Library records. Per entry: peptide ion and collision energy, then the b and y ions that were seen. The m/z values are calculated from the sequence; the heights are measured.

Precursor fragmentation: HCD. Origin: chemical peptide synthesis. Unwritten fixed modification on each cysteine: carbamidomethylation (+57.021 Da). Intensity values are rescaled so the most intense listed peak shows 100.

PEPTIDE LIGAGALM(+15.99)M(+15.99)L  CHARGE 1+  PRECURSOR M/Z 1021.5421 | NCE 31
- m/z:426.173 | relInt:100.0 | label:y3
- m/z:279.137 | relInt:51.0 | label:y2
- m/z:483.293 | relInt:47.0 | label:b6
- m/z:795.374 | relInt:35.0 | label:y8
- m/z:539.257 | relInt:31.0 | label:y4
- m/z:596.377 | relInt:20.0 | label:b7
- m/z:743.412 | relInt:18.0 | label:b8
- m/z:908.458 | relInt:9.0 | label:y9
- m/z:284.197 | relInt:8.0 | label:b3
- m/z:355.234 | relInt:8.0 | label:b4
- m/z:890.447 | relInt:8.0 | label:b9

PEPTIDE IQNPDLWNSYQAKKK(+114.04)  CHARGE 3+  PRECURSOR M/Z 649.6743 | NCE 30
- m/z:796.415 | relInt:100.0 | label:y12++
- m/z:853.436 | relInt:70.0 | label:y13++
- m/z:242.150 | relInt:57.0 | label:b2
- m/z:261.156 | relInt:24.0 | label:y1
- m/z:690.375 | relInt:24.0 | label:y10++
- m/z:356.193 | relInt:20.0 | label:b3
- m/z:1080.580 | relInt:19.0 | label:y8
- m/z:389.251 | relInt:16.0 | label:y2
- m/z:966.537 | relInt:14.0 | label:y7
- m/z:633.833 | relInt:13.0 | label:y9++
- m/z:747.889 | relInt:13.0 | label:y11++
- m/z:1266.659 | relInt:13.0 | label:y9
- m/z:588.383 | relInt:11.0 | label:y4
- m/z:517.346 | relInt:10.0 | label:y3
- m/z:716.441 | relInt:9.0 | label:y5
- m/z:879.505 | relInt:8.0 | label:y6
- m/z:917.466 | relInt:8.0 | label:y14++
- m/z:540.793 | relInt:7.0 | label:y8++
- m/z:483.772 | relInt:4.0 | label:y7++
- m/z:1379.743 | relInt:3.0 | label:y10
- m/z:1494.770 | relInt:2.0 | label:y11

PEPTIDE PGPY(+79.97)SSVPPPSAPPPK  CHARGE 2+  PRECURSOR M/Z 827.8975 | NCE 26
- m/z:887.499 | relInt:100.0 | label:y9
- m/z:438.271 | relInt:34.0 | label:y4
- m/z:768.296 | relInt:28.0 | label:b7
- m/z:750.860 | relInt:14.0 | label:y14++
- m/z:1217.524 | relInt:11.0 | label:b12
- m/z:341.218 | relInt:7.0 | label:y3
- m/z:790.446 | relInt:7.0 | label:y8
- m/z:495.164 | relInt:4.0 | label:b4
- m/z:865.349 | relInt:4.0 | label:b8
- m/z:509.308 | relInt:3.0 | label:y5
- m/z:582.196 | relInt:3.0 | label:b5
- m/z:986.567 | relInt:3.0 | label:y10
- m/z:1073.599 | relInt:3.0 | label:y11
- m/z:669.228 | relInt:2.0 | label:b6
- m/z:693.393 | relInt:2.0 | label:y7
- m/z:779.371 | relInt:2.0 | label:y15++
- m/z:1160.631 | relInt:2.0 | label:y12
- m/z:244.166 | relInt:1.0 | label:y2

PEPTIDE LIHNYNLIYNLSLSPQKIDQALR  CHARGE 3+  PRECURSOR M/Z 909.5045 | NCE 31
- m/z:1068.616 | relInt:100.0 | label:y9
- m/z:364.234 | relInt:56.6 | label:b3
- m/z:1155.648 | relInt:54.2 | label:y10
- m/z:534.812 | relInt:43.4 | label:y9++
- m/z:487.299 | relInt:37.4 | label:y4
- m/z:1182.140 | relInt:36.1 | label:y20++
- m/z:868.468 | relInt:32.5 | label:b7
- m/z:755.383 | relInt:30.1 | label:b6
- m/z:873.481 | relInt:28.9 | label:y15++
- m/z:981.552 | relInt:28.9 | label:b8
- m/z:1355.764 | relInt:27.7 | label:y12
- m/z:578.328 | relInt:21.7 | label:y10++
- m/z:715.410 | relInt:21.7 | label:y6
- m/z:1125.118 | relInt:21.7 | label:y19++
- m/z:602.326 | relInt:20.5 | label:y5
- m/z:1268.732 | relInt:20.5 | label:y11
- m/z:478.277 | relInt:18.1 | label:b4
- m/z:843.505 | relInt:16.9 | label:y7
- m/z:1043.586 | relInt:16.9 | label:y18++
- m/z:930.023 | relInt:15.7 | label:y16++
- m/z:175.119 | relInt:14.5 | label:y1
- m/z:678.386 | relInt:13.3 | label:y12++
- m/z:1250.669 | relInt:12.0 | label:y21++
- m/z:791.949 | relInt:10.8 | label:y14++
- m/z:1144.615 | relInt:10.8 | label:b9
- m/z:641.341 | relInt:9.6 | label:b5
- m/z:971.563 | relInt:9.6 | label:y8
- m/z:986.565 | relInt:9.6 | label:y17++
- m/z:1258.658 | relInt:9.6 | label:b10
- m/z:1745.954 | relInt:9.6 | label:y15
- m/z:1468.848 | relInt:8.4 | label:y13
- m/z:1582.891 | relInt:7.2 | label:y14
- m/z:629.833 | relInt:6.0 | label:b10++
- m/z:634.870 | relInt:6.0 | label:y11++
- m/z:686.375 | relInt:6.0 | label:b11++
- m/z:734.928 | relInt:6.0 | label:y13++
- m/z:1371.742 | relInt:6.0 | label:b11
- m/z:359.240 | relInt:4.8 | label:y3
- m/z:434.737 | relInt:4.8 | label:b7++
- m/z:491.279 | relInt:4.8 | label:b8++
- m/z:572.811 | relInt:4.8 | label:b9++
- m/z:227.175 | relInt:3.6 | label:b2
- m/z:288.203 | relInt:3.6 | label:y2
- m/z:729.891 | relInt:3.6 | label:b12++
- m/z:878.475 | relInt:3.6 | label:b15++
- m/z:378.195 | relInt:2.4 | label:b6++
- m/z:1458.774 | relInt:2.4 | label:b12
- m/z:1658.890 | relInt:2.4 | label:b14

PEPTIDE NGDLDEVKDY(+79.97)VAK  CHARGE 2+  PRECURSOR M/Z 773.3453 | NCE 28
- m/z:630.300 | relInt:100.0 | label:y10++
- m/z:147.113 | relInt:91.0 | label:y1
- m/z:687.813 | relInt:69.0 | label:y11++
- m/z:1146.508 | relInt:69.0 | label:y9
- m/z:803.370 | relInt:68.0 | label:y6
- m/z:716.324 | relInt:59.0 | label:y12++
- m/z:287.099 | relInt:50.0 | label:b3
- m/z:172.072 | relInt:48.0 | label:b2
- m/z:560.248 | relInt:45.0 | label:y4
- m/z:218.150 | relInt:43.0 | label:y2
- m/z:1031.481 | relInt:39.0 | label:y8
- m/z:1328.541 | relInt:39.0 | label:b11
- m/z:902.438 | relInt:38.0 | label:y7
- m/z:675.275 | relInt:37.0 | label:y5
- m/z:1399.578 | relInt:37.0 | label:b12
- m/z:1259.592 | relInt:20.0 | label:y10
- m/z:615.240 | relInt:16.0 | label:b10++
- m/z:515.210 | relInt:13.0 | label:b5